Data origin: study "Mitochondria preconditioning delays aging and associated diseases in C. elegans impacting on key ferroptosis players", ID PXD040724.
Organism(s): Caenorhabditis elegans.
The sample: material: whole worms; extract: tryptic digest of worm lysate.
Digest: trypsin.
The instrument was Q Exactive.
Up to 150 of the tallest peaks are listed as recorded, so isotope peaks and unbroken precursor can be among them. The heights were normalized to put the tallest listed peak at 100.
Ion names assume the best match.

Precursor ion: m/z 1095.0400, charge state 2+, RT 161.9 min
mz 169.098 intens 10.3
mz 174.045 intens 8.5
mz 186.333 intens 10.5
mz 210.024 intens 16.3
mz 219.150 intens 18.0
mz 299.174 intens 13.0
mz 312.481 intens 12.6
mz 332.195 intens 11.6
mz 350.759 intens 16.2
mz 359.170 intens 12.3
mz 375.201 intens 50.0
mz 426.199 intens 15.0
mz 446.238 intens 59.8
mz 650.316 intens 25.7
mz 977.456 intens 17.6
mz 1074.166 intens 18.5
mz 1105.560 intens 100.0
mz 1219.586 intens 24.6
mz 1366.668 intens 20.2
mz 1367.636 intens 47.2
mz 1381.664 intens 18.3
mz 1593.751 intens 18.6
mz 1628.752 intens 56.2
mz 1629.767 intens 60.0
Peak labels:
- b9, 977.456
- b10, 1105.560
- b12, 1381.664
- y13, 1628.752
- y13 M+1, 1629.767
Putative peptide: FSQVVGPDFKEFFVHDYK
ID confidence: toss-up, 60%
Measured neutral mass: 2188.065 Da